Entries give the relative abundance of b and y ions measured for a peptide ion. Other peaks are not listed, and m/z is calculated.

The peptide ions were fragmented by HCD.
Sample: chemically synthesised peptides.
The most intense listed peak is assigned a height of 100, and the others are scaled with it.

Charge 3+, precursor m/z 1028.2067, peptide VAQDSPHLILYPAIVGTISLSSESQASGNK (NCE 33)
147.113	25	y1
171.113	13	b2
261.156	12	y2
318.177	21	y3
405.209	38	y4
476.246	32	y5
537.801	15	b10^2+
604.305	14	y6
619.332	18	b11^2+
667.859	12	b12^2+
691.337	34	y7
703.377	27	b13^2+
735.342	9	b7
759.919	11	b14^2+
848.426	25	b8
907.412	47	y9
961.510	44	b9
994.444	69	y10
1074.594	55	b10
1107.528	23	y11
1194.560	55	y12
1237.658	100	b11
1339.705	11	b26^2+
1405.747	49	b13
1465.713	27	y15
1518.832	18	b14

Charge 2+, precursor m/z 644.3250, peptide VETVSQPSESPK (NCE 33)
147.113	3	y1
229.118	47	b2
244.166	12	y2
322.666	1	y6^2+
330.166	25	b3
331.198	14	y3
429.234	1	b4
430.211	1	y8^2+
460.240	3	y4
516.266	1	b5
530.269	1	y10^2+
547.272	4	y5
644.325	100	y6
772.384	8	y7
859.416	84	y8
958.484	24	y9
1059.532	52	y10
1188.574	6	y11

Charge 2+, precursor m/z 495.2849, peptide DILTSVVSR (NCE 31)
175.119	21	y1
229.118	78	b2
230.648	1	y4^2+
262.151	4	y2
324.687	1	y6^2+
342.202	10	b3
361.219	17	y3
381.229	1	y7^2+
443.250	5	b4
460.288	15	y4
530.282	3	b5
547.320	57	y5
629.350	1	b6
648.367	99	y6
761.452	100	y7
815.451	1	b8

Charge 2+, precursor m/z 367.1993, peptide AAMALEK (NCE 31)
143.081	63	b2
147.113	35	y1
274.122	8	b3
276.155	22	y2
296.162	12	y5^2+
331.681	4	y6^2+
389.239	26	y3
458.243	8	b5
460.277	65	y4
587.286	1	b6
591.317	100	y5
662.354	45	y6

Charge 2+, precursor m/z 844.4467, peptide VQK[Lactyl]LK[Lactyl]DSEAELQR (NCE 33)
175.119	27	y1
228.134	22	b2
303.178	10	y2
416.262	18	y3
428.250	63	b3
472.258	4	b7^2+
541.334	7	b4
545.304	10	y4
574.283	2	y9^2+
616.341	17	y5
730.883	4	y11^2+
741.451	2	b5
745.384	8	y6
794.912	2	y12^2+
832.416	51	y7
947.443	77	y8
1143.589	2	b9
1147.559	100	y9
1260.643	73	y10
1460.759	48	y11

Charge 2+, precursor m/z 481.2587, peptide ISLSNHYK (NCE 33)
147.113	14	y1
201.123	35	b2
310.176	15	y2
324.659	3	y5^2+
381.201	9	y6^2+
424.717	14	y7^2+
447.235	19	y3
561.278	11	y4
648.310	56	y5
761.394	54	y6
848.426	100	y7

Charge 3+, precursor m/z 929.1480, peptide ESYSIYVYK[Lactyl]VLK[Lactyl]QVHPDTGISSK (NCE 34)
147.113	12	y1
217.082	13	b2
234.145	10	y2
321.177	28	y3
380.145	6	b3
434.261	3	y4
467.177	5	b4
491.282	8	y5
592.330	24	y6
684.859	14	y12^2+
707.357	10	y7
741.402	11	y13^2+
790.936	12	y14^2+
804.410	100	y8
890.994	14	y15^2+
941.469	45	y9
972.525	20	y16^2+
1022.060	10	y17^2+
1040.537	24	y10
1103.591	13	y18^2+
1160.133	3	y19^2+
1168.596	18	y11
1368.712	27	y12
1481.796	32	y13
1580.864	20	y14
1780.980	4	y15

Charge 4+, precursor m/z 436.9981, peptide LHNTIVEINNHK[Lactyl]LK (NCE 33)
147.113	41	y1
233.624	4	b4^2+
251.150	100	b2
260.197	22	y2
299.190	4	y4^2+
339.700	21	b6^2+
356.211	4	y5^2+
365.193	46	b3
413.233	26	y6^2+
460.313	38	y3
466.241	97	b4
469.775	34	y7^2+
534.296	26	y8^2+
579.325	20	b5
583.830	24	y9^2+
597.372	29	y4
678.393	13	b6
711.415	22	y5
825.458	61	y6
938.542	33	y7
1067.584	8	y8

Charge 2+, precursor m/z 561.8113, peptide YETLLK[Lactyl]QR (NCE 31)
175.119	19	y1
293.113	48	b2
303.178	16	y2
308.692	5	y4^2+
365.235	2	y5^2+
394.161	19	b3
415.758	1	y6^2+
503.294	46	y3
507.245	2	b4
616.378	60	y4
620.329	1	b5
729.462	31	y5
820.445	1	b6
830.509	100	y6
959.552	14	y7

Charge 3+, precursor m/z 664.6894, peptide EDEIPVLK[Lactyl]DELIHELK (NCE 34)
147.113	26	y1
245.077	42	b2
260.197	24	y2
374.119	55	b3
389.239	17	y3
487.203	4	b4
526.298	48	y4
598.830	8	y9^2+
639.382	19	y5
655.372	27	y10^2+
704.906	5	y11^2+
752.466	13	y6
753.432	100	y12^2+
881.509	20	y7
996.525	57	b8
996.536	57	y8
1196.652	54	y9
1309.736	59	y10
1408.805	10	y11
1505.857	6	y12

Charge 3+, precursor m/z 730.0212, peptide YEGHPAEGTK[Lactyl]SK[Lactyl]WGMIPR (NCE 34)
175.119	58	y1
272.172	63	y2
385.256	13	y3
487.194	20	b4
516.296	19	y4
573.318	100	y5
655.283	9	b6
759.397	88	y6
784.326	12	b7
942.395	8	b9
959.513	18	y7
1046.545	29	y8
1142.511	9	b10
1229.543	22	b11
1429.659	6	b12

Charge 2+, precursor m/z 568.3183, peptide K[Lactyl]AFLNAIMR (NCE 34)
175.119	17	y1
272.160	31	b2
306.159	7	y2
419.229	32	b3
490.281	9	y4
532.313	1	b4
604.324	35	y5
717.393	40	b6
717.408	40	y6
864.476	100	y7
935.513	49	y8

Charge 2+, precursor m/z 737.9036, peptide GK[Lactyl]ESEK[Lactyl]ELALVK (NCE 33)
147.113	43	y1
246.181	31	y2
258.145	100	b2
359.265	20	y3
387.187	31	b3
430.302	29	y4
474.219	2	b4
543.386	18	y5
672.429	24	y6
872.545	26	y7
932.421	13	b7
1001.588	15	y8
1088.620	67	y9
1116.542	4	b9
1217.662	59	y10

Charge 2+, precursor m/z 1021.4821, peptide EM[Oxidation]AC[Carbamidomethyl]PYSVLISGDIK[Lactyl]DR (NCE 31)
175.119	100	y1
277.085	33	b2
290.146	3	y2
348.122	71	b3
490.262	10	y3
603.346	34	y4
775.394	34	y6
847.925	4	y14^2+
862.427	76	y7
975.511	64	y8
1088.595	40	y9
1187.663	24	y10
1267.570	3	b11
1274.695	35	y11
1437.758	5	y12
1534.811	37	y13